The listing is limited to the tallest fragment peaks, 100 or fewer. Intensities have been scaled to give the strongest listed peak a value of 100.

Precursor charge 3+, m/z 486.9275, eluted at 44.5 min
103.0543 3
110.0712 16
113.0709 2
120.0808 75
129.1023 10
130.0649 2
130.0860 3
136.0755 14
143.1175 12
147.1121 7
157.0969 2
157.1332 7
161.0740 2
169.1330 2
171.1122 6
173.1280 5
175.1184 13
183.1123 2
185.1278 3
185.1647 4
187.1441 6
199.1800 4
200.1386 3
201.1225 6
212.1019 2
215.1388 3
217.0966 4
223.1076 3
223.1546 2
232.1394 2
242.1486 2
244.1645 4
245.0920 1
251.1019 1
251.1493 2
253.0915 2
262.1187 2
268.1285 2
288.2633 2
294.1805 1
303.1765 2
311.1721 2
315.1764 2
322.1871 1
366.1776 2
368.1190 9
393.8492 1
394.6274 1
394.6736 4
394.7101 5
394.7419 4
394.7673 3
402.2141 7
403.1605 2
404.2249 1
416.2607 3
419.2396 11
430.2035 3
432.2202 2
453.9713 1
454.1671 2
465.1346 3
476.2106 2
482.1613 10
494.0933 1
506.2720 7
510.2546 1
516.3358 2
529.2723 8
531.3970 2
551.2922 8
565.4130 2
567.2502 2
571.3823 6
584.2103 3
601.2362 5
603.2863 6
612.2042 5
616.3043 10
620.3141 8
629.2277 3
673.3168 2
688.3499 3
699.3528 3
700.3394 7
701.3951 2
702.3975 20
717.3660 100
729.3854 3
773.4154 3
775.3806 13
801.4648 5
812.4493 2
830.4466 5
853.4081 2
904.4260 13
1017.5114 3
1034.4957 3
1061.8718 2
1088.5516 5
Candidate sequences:
1) LSGIALESHFQTR [high]
Mods: none | Molecular formula: C64H103N19O20 | Share of listed intensity explained: 28% | Bond coverage: 9 of 12 | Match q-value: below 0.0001 | Observed mass: 1457.761 Da | Residues whose order the peaks leave open: L1-S2, G3-I4, Q11-T12
Peak labels:
120.0808,imm F
110.0712,imm H
175.1184,y_1
775.3806,y_6
904.4260,y_7
551.2922,y_4
201.1225,b_2
173.1280,a_2
1088.5516,y_9
1017.5114,y_8
688.3499,y_5
183.1123,b_2-H2O
242.1486,int GIA
404.2249,y_3
Probably co-isolated: FNDDHIPNSPFR/3 at m/z 486.90, with b_2 262.1187, y_2 322.1871, y_3 419.2396, y_4 506.2720, y_5 620.3141, b_5 629.2277, y_6 717.3660, y_7 830.4466

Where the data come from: The biological source of the sample is Schistosoma mansoni. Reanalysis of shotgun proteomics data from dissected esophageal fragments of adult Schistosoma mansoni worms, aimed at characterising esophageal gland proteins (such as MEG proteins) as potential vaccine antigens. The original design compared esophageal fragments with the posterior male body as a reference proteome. Proteolytic enzyme: trypsin. Spectra from Q Exactive HF.